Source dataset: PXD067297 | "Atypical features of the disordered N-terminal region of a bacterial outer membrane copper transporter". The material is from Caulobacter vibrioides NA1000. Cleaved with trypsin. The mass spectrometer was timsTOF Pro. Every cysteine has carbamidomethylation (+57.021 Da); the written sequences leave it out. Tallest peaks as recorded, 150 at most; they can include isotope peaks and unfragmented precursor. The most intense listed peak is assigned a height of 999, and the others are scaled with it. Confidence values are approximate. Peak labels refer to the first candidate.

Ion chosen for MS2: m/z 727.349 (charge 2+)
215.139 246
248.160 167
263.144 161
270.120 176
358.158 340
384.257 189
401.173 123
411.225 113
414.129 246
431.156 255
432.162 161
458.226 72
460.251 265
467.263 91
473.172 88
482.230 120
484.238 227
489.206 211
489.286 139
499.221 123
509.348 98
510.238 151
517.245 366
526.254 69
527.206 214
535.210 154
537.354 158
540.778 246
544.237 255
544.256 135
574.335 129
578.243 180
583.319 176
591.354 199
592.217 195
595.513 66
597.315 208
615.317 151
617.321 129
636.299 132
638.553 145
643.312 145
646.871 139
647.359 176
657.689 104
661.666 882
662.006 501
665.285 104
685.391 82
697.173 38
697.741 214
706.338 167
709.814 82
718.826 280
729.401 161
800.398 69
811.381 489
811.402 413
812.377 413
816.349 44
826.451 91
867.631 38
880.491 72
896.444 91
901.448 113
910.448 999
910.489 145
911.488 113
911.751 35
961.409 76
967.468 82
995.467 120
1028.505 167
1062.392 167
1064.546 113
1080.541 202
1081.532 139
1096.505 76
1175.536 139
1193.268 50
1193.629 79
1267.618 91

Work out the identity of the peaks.
y2 +TK (248.160) | y3 +Y (411.225) | y4 +D (526.254) | y7 +GDI (811.381) | y8 +V (910.448) | y11 +DEI (1267.618) | b3 +WDE (431.156) | b4 +I (544.237) | b5 +V (643.312) | a5 (615.317) | prec-NH3^2 (718.826) | b3 13C (432.162) | y7 13C (812.377)

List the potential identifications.
WDEIVGDIDYTK (99%)

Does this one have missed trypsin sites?
Zero missed sites.

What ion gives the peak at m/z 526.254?
m/z 526.254 is assigned as y4, that is, the last 4 residues (DYTK), charge 1+.